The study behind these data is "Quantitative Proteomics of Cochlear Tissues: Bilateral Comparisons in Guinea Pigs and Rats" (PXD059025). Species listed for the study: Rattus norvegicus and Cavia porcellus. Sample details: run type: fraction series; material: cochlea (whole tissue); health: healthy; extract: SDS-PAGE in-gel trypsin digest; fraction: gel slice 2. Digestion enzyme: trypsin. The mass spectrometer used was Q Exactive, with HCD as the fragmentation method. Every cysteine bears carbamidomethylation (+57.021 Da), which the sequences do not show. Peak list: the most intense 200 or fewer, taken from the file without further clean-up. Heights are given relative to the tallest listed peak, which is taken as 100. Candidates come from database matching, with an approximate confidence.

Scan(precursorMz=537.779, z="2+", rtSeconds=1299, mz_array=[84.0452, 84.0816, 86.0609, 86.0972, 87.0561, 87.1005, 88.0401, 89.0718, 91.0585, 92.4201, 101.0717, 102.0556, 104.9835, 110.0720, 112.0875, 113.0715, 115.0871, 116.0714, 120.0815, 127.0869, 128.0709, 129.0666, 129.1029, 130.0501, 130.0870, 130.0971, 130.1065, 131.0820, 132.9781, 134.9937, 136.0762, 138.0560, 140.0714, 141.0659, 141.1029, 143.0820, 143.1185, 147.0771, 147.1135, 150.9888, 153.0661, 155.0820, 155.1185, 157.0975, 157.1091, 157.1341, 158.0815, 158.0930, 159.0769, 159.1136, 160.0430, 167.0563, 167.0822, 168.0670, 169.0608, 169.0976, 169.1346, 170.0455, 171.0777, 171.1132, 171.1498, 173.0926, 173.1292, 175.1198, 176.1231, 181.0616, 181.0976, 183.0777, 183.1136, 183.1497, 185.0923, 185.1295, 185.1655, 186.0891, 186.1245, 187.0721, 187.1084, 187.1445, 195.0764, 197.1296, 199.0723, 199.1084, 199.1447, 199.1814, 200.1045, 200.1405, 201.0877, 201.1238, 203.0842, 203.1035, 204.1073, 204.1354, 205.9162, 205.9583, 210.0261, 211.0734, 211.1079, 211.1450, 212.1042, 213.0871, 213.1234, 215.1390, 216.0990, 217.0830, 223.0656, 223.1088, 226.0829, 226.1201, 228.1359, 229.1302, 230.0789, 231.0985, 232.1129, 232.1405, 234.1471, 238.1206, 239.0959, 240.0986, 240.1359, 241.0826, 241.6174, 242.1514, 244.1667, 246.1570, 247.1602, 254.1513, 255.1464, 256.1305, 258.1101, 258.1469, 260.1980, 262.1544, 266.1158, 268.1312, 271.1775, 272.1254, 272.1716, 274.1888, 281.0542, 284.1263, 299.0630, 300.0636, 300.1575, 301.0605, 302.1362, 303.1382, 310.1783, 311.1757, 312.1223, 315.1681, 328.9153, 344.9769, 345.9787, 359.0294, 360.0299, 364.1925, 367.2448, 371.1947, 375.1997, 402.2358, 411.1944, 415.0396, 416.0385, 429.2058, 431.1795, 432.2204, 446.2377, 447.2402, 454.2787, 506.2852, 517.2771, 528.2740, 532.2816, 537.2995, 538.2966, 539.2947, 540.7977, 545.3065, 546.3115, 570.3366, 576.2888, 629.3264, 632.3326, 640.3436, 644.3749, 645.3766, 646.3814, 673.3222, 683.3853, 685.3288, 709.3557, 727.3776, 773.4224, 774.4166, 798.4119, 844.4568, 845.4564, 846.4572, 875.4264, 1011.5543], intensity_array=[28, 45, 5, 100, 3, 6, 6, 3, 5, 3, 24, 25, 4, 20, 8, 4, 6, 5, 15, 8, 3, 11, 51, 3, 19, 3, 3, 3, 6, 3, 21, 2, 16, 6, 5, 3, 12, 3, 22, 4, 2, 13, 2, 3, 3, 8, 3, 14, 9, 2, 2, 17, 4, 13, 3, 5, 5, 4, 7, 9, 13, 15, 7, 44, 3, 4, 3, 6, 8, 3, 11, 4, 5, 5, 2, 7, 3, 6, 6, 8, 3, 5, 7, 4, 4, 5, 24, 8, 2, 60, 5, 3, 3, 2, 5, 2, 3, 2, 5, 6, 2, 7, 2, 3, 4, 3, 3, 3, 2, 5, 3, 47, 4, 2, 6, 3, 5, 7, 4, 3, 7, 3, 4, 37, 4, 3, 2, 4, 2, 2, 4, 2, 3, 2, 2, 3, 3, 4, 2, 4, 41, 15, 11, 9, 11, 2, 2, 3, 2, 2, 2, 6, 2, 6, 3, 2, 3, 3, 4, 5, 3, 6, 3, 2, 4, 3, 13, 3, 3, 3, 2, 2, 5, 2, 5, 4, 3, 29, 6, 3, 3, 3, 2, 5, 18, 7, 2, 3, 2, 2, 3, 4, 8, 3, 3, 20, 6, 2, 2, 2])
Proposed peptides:
1. TEAEIVPMGK (very low, 35%)
2. something unlisted (medium, 65%)
Ions assigned: 147.1135 (y1), 204.1354 (y2), 773.4224 (y7), 844.4568 (y8), 231.0985 (b2), 302.1362 (b3), 431.1795 (b4), 129.1029 (y1-18), 130.0870 (y1-17), 186.1245 (y2-18), 187.1084 (y2-17), 213.0871 (b2-18), 284.1263 (b3-18), 203.1035 (a2), 84.0452 (immonium E-18), 84.0816 (immonium K-17), 86.0972 (immonium L/I), 102.0556 (immonium E), 87.1005 (immonium L/I iso1), 204.1073 (a2 iso1), 303.1382 (b3 iso1), 845.4564 (y8 iso1), 846.4572 (y8 iso2)